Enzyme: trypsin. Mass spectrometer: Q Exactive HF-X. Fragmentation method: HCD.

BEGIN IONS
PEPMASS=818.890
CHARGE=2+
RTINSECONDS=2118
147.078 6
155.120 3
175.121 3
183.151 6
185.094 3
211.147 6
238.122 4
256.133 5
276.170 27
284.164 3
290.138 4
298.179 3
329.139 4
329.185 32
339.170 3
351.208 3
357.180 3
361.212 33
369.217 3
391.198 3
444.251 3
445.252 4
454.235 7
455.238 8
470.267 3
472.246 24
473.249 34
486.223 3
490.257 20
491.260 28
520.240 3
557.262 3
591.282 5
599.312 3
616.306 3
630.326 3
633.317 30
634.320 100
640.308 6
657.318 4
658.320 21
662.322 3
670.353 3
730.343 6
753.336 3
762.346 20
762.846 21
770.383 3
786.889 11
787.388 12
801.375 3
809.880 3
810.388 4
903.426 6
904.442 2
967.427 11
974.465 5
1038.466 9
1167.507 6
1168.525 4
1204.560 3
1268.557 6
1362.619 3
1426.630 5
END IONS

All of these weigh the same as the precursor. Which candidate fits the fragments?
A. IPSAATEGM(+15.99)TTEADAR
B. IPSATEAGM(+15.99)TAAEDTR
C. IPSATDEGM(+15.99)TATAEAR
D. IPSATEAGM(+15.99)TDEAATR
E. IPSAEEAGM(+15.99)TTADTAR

B
Matched ions (b and y): 10 for A, 18 for B, 9 for C, 15 for D and 8 for E.

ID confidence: secure, 99%
Identified fragments: y2 (276.170) | y15^2 isotope (762.846) | y15^2 (762.346) | precursor-CH4SO^2 isotope (787.388) | precursor-CH4SO^2 (786.889) | y9 (967.427) | y10 (1038.466) | b2 (211.147) | y12 (1268.557) | y15-CH4SO^2 (730.343) | y9-CH4SO (903.426) | a2 (183.151) | y11 (1167.507) | y14 (1426.630) | y10-CH4SO (974.465) | int PSA (256.133) | y5 (591.282) | precursor-H2O^2 isotope (810.388) | int PSA-H2O (238.122) | y6 (662.322) | int PSATE (486.223) | b3 (298.179) | precursor-H2O^2 (809.880) | b7 (670.353) | int PSATEA (557.262) | b4 (369.217) | b6 (599.312) | y3 (391.198) | int PSAT (357.180) | y15-H2O^2 (753.336) | y12-CH4SO (1204.560) | y1 (175.121) | y4 (520.240) | b5 (470.267) | b4-H2O (351.208)